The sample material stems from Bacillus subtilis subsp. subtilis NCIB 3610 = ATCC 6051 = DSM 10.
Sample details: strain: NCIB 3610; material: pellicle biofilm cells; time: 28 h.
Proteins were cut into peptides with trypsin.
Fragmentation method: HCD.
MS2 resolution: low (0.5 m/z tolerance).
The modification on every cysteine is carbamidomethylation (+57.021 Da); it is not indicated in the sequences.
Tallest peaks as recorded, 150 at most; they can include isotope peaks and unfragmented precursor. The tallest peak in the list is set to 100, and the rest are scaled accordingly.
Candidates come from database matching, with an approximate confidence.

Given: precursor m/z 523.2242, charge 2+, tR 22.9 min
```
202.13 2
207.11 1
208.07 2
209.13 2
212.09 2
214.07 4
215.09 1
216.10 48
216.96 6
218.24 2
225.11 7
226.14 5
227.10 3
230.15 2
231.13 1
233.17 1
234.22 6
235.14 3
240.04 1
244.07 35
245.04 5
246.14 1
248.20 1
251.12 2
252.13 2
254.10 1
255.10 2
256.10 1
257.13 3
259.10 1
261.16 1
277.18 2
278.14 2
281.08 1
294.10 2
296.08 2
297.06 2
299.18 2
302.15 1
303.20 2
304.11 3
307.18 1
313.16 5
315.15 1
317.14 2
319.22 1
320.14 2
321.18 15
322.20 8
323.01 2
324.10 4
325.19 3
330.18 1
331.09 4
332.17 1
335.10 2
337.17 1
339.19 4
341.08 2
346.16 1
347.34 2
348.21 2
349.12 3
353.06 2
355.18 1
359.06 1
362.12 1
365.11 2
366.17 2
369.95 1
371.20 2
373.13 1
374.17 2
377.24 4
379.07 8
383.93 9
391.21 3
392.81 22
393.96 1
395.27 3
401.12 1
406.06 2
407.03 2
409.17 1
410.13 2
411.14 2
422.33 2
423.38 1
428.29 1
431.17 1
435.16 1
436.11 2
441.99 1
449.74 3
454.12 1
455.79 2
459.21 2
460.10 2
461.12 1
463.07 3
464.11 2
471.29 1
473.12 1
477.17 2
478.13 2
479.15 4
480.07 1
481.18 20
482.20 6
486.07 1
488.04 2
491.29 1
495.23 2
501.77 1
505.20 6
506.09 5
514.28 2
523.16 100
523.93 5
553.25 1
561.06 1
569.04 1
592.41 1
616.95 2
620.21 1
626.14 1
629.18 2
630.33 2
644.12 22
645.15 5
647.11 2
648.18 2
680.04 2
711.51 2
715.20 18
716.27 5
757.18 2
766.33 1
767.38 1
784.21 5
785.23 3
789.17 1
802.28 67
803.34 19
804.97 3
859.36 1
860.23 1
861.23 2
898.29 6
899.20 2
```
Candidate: GWSAYCSSK - 0.99
Modified residues: only the fixed ones; Mass error: +0.4 ppm; Matched intensity: 43%; Bonds covered: 6 of 8; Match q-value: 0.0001; Protein: Benzil reductase ((S)-benzoin forming) (yueD, O32099); Protein's organism: Bacillus subtilis; Stretches of unproven order: G1-W2, S8-K9
Peak labels:
a2 216.10
y2 234.22
b2 244.07
b3-H2O 313.16
y3 321.18
b3 331.09
y7-H2O++ 392.81
y4 481.18
y4 M+1 482.20
y5 644.12
y5 M+1 645.15
y6 715.20
y6 M+1 716.27
y7 802.28
y7 M+1 803.34